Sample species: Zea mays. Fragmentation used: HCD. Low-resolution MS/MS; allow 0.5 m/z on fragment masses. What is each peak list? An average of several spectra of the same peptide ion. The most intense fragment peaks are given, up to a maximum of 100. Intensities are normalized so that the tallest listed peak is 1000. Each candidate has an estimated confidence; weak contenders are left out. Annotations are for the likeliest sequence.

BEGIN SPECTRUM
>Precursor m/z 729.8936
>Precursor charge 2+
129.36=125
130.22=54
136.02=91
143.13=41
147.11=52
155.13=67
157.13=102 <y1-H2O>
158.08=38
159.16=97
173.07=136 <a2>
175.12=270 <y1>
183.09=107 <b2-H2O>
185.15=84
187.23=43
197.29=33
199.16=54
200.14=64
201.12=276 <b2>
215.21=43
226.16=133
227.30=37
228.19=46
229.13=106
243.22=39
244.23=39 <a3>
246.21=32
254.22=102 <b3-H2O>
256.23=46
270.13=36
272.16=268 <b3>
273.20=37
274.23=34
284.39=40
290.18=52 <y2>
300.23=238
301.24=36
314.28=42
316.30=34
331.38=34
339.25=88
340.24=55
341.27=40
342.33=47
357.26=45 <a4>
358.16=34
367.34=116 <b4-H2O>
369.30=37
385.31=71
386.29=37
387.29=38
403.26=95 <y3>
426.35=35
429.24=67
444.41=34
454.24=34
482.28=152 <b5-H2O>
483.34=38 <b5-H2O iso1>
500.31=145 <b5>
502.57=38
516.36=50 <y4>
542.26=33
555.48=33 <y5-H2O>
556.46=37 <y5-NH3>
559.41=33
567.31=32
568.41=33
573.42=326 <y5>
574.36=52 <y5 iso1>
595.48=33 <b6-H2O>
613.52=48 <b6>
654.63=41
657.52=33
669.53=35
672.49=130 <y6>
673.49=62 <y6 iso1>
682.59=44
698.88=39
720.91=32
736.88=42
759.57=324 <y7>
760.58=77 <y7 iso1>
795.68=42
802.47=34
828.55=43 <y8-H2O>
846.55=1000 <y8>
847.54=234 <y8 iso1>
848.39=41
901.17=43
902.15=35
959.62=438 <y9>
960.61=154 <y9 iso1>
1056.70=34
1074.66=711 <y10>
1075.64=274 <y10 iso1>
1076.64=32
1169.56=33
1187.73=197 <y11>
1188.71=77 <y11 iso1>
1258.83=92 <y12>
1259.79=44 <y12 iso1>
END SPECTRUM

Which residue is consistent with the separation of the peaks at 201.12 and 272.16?
The spacing comes out at 71.04. That corresponds to alanine (A), residue mass 71.04.

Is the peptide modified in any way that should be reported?
No.

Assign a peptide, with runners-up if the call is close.
EAALDISSVGLLDR
Estimated probability: 0.99

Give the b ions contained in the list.
b2, b3, b5 and b6.

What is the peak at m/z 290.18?
mz=290.18; ion=y2; description=the last 2 residues (DR), charge 1+

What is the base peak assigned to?
m/z 846.55 corresponds to y8, i.e. the last 8 residues (SSVGLLDR), charge 1+.